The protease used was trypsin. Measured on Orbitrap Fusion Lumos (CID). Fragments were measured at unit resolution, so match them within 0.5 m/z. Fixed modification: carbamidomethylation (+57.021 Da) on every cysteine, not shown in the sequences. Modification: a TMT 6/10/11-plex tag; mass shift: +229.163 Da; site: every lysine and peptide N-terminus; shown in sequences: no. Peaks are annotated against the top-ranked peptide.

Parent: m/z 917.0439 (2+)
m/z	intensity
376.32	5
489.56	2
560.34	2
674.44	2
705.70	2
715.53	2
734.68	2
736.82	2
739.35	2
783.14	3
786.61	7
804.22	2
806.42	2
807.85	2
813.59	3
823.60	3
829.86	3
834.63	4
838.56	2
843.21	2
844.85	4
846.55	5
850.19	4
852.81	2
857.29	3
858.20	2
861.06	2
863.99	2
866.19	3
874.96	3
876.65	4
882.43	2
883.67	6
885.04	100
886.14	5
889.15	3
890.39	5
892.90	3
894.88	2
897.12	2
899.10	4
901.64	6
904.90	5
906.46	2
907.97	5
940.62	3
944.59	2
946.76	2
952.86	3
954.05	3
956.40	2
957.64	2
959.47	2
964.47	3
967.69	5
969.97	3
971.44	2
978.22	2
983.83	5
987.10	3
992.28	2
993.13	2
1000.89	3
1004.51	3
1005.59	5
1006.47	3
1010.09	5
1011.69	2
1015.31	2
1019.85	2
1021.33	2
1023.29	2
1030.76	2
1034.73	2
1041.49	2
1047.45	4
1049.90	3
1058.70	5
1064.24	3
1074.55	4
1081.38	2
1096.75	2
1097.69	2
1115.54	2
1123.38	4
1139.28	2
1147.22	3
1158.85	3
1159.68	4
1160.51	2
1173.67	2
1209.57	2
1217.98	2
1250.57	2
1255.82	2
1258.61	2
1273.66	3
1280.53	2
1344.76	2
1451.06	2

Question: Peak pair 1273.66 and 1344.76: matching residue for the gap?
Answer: The observed gap, 71.10, agrees with the residue mass of alanine (A), 71.04.

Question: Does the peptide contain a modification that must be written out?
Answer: Yes, specifically oxidation on M3.

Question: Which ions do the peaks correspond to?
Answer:
y1: 376.32
y3: 560.34
b4: 674.44
y5: 786.61
y6-H2O: 883.67
y6: 901.64
y8: 1159.68
b9: 1273.66
b10: 1344.76

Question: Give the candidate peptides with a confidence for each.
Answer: LAM[Oxidation]LEEDLLALK (prob. 99%)

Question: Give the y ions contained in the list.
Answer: y1, y3, y5, y6 and y8.

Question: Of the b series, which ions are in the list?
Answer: b4, b9 and b10.